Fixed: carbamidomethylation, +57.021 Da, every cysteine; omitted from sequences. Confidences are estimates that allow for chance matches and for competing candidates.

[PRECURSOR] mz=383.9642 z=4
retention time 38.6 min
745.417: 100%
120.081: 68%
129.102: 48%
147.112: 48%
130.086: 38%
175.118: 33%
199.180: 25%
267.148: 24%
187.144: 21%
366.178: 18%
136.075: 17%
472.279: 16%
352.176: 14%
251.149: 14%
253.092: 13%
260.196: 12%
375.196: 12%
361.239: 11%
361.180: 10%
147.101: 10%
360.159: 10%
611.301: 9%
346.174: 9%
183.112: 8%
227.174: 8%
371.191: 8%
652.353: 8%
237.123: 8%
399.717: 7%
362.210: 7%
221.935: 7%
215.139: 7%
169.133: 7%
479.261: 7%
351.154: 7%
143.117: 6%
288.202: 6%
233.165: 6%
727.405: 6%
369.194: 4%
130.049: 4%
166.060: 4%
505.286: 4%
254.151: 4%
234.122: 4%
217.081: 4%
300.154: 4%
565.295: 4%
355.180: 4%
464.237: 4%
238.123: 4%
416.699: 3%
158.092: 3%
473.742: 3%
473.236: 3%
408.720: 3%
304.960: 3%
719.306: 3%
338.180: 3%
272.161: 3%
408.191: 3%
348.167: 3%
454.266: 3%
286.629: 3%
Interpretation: ILHDLHSEVQTLK, probability 99%
Calculated monoisotopic mass: 1531.8358 Da | Intensity explained: 33% | Bonds covered: 7 of 12 | Protein match: SKA complex subunit 3 (Ska3, Q8C263) | Protein positions: 43-55 | Organism: Mus musculus | Observed mass: 1531.828 Da | Order taken from the database: H3-D4, L5-S7, V9-Q10
Explained peaks:
- 147.11: y1+
- 260.20: y2+
- 361.24: y3+
- 227.17: b2+
- 479.26: b4+
- 408.72: b7++
- 473.24: b8++
- 129.10: y1-H2O+
- 130.09: y1-NH3+
- 472.28: y4-NH3+
- 399.72: b7-H2O++
- 464.24: b8-H2O++
- 199.18: a2+
- 338.18: LHS internal
- 366.18: LHD internal
- 473.74: b8++ isotope

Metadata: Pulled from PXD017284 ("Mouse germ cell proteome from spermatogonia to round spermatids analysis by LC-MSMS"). Sample from Mus musculus. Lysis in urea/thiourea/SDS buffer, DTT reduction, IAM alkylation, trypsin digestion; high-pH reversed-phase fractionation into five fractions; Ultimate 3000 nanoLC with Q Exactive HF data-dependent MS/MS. The digest was prepared with trypsin. Tandem mass spectra were obtained on Q Exactive HF by means of HCD fragmentation.